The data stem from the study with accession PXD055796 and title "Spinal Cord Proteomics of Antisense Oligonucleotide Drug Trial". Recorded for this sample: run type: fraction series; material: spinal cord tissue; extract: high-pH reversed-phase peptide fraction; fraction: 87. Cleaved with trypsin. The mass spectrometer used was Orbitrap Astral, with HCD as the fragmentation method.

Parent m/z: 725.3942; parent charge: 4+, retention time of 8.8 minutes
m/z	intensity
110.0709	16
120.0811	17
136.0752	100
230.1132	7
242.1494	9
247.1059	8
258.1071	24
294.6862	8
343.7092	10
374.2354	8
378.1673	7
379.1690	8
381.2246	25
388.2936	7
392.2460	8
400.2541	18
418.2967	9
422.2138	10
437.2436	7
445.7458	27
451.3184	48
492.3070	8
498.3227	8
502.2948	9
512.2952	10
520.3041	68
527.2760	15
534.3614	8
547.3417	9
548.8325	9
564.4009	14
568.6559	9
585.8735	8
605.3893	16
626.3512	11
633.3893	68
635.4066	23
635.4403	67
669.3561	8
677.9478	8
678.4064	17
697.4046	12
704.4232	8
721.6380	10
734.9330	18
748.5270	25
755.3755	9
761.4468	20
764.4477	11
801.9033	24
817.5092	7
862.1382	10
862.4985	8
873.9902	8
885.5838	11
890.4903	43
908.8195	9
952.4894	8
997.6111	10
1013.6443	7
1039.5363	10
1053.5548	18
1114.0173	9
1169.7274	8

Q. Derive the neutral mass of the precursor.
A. 2897.548 Da, which is the difference m/z − 1.00728 multiplied by 4.

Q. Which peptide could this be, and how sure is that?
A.
  [TMTpro]-SQIQEYVDYNGGAGVQHIALK[TMTpro] (almost certain)

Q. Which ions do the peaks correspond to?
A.
m/z 110.0709: immonium H
m/z 136.0752: immonium Y
m/z 230.1132: int(QE-CO)
m/z 242.1494: int(QI)
m/z 258.1071: int(QE)
m/z 378.1673: int(YVD)
m/z 392.2460: b1
m/z 422.2138: int(GVQH)
m/z 451.3184: y1
m/z 492.3070: a2
m/z 502.2948: b2-H2O
m/z 520.3041: b2
m/z 564.4009: y2
m/z 605.3893: a3
m/z 633.3893: b3
m/z 635.4403: y3
m/z 734.9330: y12++
m/z 748.5270: y4
m/z 761.4468: b4
m/z 862.4985: a5
m/z 885.5838: y5
m/z 890.4903: b5
m/z 1013.6443: y6
m/z 1053.5548: b6
m/z 1169.7274: y8

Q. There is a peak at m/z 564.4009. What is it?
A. That's y2 at m/z 564.4009, in other words the last 2 residues (LK), charge 1+.

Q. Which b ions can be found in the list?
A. b1, b2, b3, b4, b5 and b6.